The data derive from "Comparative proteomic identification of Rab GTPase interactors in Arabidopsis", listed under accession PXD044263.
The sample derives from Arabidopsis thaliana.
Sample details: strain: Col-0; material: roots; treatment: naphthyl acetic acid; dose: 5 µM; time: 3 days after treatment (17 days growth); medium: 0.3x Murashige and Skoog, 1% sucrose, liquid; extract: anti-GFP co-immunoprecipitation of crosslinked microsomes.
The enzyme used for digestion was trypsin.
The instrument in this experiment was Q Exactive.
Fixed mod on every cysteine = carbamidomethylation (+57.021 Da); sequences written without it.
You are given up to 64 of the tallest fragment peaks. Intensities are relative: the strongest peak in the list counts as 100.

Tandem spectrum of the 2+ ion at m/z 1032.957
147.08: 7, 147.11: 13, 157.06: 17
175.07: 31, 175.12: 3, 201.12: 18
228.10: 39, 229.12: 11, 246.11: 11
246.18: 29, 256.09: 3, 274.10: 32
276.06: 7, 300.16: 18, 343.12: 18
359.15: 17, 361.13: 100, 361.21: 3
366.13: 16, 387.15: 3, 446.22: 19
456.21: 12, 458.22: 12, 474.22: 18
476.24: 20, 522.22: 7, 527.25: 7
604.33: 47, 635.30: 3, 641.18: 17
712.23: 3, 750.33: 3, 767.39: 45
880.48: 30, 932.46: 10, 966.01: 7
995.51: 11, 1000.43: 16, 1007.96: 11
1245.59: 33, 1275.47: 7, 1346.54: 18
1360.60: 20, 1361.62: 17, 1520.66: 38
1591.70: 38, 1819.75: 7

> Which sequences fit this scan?
SSADLACDSYDLYKDDVK (almost certain, 99%)

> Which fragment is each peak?
147.08 a2; 147.11 y1; 157.06 b2-H2O; 175.07 b2; 201.12 DL-CO internal; 228.10 b3-H2O; 229.12 DL internal; 246.11 b3; 246.18 y2; 256.09 SAD-H2O internal; 274.10 SAD internal; 276.06 CD internal; 300.16 ADL internal; 343.12 b4-H2O; 359.15 KDD internal; 361.13 b4; 361.21 y3; 366.13 DSY internal; 446.22 a5; 456.21 b5-H2O; 458.22 y4-H2O; 474.22 b5; 476.24 y4; 522.22 YKDD internal; 527.25 b6-H2O; 604.33 y5; 767.39 y6; 880.48 y7; 995.51 y8; 1245.59 y10; 1520.66 y12; 1591.70 y13; 1819.75 b16

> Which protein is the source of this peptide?
Myrosinase 5 (TGG5, Q3ECS3), residues 91 to 108.